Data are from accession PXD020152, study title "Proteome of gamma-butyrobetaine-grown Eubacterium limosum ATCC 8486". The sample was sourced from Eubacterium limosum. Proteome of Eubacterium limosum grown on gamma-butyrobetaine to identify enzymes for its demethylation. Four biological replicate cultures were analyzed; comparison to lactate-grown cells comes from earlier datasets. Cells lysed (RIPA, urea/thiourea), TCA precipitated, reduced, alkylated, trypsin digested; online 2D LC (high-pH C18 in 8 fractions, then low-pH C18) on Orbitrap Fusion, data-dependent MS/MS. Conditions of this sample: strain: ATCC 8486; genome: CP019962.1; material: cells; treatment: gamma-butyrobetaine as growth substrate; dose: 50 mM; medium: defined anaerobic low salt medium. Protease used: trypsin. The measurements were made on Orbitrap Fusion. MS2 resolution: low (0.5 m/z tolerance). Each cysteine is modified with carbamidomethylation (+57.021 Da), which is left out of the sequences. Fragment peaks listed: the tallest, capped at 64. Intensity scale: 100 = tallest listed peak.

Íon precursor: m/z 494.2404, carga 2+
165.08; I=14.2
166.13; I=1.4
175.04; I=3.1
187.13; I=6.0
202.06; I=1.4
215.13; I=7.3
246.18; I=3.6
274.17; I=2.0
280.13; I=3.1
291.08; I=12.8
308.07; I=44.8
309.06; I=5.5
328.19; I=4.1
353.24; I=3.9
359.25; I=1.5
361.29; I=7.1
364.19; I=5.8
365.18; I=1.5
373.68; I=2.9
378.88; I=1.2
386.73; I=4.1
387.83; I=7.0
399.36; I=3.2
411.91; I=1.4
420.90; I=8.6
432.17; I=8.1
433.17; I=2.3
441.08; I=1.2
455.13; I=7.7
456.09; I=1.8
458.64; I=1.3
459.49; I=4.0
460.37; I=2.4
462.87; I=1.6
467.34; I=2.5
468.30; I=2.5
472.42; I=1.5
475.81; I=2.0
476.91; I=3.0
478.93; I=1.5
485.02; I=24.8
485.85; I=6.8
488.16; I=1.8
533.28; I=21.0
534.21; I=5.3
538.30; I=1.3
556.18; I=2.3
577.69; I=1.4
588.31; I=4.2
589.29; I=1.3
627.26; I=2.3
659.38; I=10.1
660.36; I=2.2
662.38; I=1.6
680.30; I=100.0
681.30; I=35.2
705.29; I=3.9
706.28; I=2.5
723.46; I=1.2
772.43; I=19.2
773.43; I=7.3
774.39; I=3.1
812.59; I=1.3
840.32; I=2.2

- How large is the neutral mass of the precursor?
  986.466 Da = 2 × (m/z − 1.00728).

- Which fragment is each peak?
  175.04 (y(1)); 274.17 (y(2)); 280.13 (a(2)); 291.08 (b(2)-NH3); 308.07 (b(2)); 361.29 (y(3)); 420.90 (y(7)^2); 432.17 (y(4)); 433.17 (y(4)+i); 455.13 (b(3)); 456.09 (b(3)+i); 485.02 (precursor-H2O^2); 533.28 (y(5)); 534.21 (y(5)+i); 556.18 (b(4)); 627.26 (b(5)); 680.30 (y(6)); 681.30 (y(6)+i); 840.32 (y(7))

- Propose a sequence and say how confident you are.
  #1 FCFTASVR [very high]

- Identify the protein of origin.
  Transporter (B2M23_03315, A0AAC9QS36), residues 66 to 73; the same sequence is also encoded elsewhere (other genes: 1).

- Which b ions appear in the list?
  b2, b3, b4 and b5.